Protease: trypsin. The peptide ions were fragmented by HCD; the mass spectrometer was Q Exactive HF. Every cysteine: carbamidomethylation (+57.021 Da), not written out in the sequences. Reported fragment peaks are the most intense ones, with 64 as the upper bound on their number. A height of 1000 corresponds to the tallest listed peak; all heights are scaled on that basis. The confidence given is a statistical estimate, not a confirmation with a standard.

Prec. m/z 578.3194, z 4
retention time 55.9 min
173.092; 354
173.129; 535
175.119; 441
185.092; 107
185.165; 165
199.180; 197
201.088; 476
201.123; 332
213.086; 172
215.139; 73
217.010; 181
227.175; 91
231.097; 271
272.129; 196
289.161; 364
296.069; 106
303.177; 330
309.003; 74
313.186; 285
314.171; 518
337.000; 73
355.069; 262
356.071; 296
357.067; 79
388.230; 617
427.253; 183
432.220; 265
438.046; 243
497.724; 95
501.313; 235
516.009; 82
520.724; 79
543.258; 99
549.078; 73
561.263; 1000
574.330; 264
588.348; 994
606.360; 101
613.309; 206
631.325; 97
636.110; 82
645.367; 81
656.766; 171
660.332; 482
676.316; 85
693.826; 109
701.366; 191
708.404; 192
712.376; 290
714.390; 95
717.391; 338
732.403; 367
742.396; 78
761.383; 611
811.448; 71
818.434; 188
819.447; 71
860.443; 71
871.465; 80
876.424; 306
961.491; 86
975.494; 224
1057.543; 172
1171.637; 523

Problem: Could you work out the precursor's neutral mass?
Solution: It is 2309.248 Da, since (m/z − 1.00728) × 4 gives that value.

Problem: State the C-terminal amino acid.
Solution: Arginine, written R.

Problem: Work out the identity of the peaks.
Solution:
ion	m/z
y1 +R	175.119
y2 +Q	303.177
y3 +E	432.220
y4 +E	561.263
y5 +V	660.332
y6 +T	761.383
y7 +V	860.443
y8 +T	961.491
y10 +PI	1171.637
y13++ +PSK	742.396
b2 +AE	201.088
b3 +L	314.171
b4 +L	427.253
y4-H2O	543.258
y4-H2O++	272.129
y9-NH3	1057.543
b14-NH3++	717.391
a2	173.092
internal PSK	313.186

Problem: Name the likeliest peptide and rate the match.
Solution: AELLVTEAPSKPITVTVEEQR, probability 99%

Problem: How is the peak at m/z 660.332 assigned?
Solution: The identity of the m/z 660.332 peak is y5: the last 5 residues (VEEQR), charge 1+.

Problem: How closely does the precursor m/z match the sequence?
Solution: By calculation the m/z is 578.3192, which means an error of +0.3 ppm.